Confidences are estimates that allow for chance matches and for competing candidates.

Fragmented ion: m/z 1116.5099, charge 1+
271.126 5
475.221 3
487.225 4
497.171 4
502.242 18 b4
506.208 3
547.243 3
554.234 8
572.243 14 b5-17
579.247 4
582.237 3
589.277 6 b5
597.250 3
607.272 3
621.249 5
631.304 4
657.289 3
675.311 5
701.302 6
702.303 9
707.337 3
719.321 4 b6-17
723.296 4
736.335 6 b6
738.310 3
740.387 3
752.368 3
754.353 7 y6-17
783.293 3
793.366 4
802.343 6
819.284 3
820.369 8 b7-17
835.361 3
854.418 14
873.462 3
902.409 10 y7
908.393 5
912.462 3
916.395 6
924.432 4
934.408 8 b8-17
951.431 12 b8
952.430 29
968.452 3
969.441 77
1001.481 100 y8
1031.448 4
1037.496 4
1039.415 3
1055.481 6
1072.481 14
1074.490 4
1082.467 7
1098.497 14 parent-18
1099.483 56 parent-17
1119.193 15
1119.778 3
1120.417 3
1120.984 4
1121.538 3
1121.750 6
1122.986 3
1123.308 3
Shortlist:
- DVMRSFTNF | confident
Modified residues: none
Elemental formula: C49H73N13O15S
Precursor mass error: -3.9 ppm
Explained intensity: 44%
Bond coverage: 6 of 8
Protein: Vacuolar protein sorting-associated protein 52 homolog (VPS52, Q8N1B4)
Residues: 659-667
Order not fixed by the main ion series: M3-R4, T7-N8

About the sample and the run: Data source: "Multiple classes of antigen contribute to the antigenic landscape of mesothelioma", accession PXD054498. The sample was sourced from Homo sapiens. Sample details: material: pleural effusion cells; clinical group: epithelioid malignant pleural mesothelioma; extract: HLA class I peptides (W6/32 immunoprecipitation). Digestion: none; peptides measured without protease treatment. The instrument used was Bruker Daltonics timsTOF series.